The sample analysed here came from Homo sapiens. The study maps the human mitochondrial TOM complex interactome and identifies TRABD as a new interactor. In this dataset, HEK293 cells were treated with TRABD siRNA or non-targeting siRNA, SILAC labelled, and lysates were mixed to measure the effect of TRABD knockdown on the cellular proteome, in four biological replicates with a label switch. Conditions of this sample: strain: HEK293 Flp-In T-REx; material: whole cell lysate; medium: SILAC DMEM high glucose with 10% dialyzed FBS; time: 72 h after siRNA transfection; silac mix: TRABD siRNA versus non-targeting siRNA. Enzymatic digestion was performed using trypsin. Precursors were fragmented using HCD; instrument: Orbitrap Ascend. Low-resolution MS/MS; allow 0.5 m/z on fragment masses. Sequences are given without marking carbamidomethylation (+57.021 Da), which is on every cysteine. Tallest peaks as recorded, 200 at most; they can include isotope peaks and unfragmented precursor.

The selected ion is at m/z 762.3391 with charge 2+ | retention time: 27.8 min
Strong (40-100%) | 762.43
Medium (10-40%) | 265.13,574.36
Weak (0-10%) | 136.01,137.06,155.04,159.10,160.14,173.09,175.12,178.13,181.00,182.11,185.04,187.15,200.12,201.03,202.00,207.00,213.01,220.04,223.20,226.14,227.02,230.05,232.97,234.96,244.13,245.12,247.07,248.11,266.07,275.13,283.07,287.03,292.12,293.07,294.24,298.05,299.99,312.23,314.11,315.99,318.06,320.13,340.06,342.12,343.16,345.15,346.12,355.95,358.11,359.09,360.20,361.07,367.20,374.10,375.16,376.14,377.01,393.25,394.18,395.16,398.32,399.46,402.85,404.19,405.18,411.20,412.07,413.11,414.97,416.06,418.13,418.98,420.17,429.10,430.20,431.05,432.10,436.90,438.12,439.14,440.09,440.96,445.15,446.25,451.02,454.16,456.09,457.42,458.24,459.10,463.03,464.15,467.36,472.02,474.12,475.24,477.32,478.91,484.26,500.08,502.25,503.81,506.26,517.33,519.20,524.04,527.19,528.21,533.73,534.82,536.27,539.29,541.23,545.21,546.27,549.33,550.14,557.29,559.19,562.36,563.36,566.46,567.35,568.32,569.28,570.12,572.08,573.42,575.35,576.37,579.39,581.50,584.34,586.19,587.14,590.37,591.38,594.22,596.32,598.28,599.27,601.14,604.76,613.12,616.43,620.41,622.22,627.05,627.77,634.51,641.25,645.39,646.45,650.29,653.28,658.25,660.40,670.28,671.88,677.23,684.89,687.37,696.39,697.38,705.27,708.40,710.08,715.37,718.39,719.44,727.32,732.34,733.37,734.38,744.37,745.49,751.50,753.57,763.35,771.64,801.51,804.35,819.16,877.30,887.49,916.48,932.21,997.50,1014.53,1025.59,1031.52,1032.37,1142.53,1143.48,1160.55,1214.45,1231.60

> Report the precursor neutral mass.
1522.664 Da, i.e. (m/z − 1.00728) × 2.

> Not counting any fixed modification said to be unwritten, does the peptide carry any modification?
Yes, the following: a heavy SILAC label on K12.

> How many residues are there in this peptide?
Its length is 12 residues.

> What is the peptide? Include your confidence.
EYAEDDNIYQQK(+8.01)
Chance of being right: 0.99

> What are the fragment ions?
imm(Y) = 136.01; y1 = 155.04; a2 = 265.13; b2-H2O = 275.13; y2 = 283.07; b2 = 293.07; b3-H2O = 346.12; y3-H2O = 393.25; y3-NH3 = 394.18; y3-NH3 isotope = 395.16; y3 = 411.20; y3 isotope = 412.07; y4 = 574.36; y4 isotope = 575.35; y5 = 687.37; b6-H2O = 705.27; y6 = 801.51; y7 = 916.48; y8 = 1031.52; y8 isotope = 1032.37; y9-H2O = 1142.53; y9-H2O isotope = 1143.48; y9 = 1160.55; y10 = 1231.60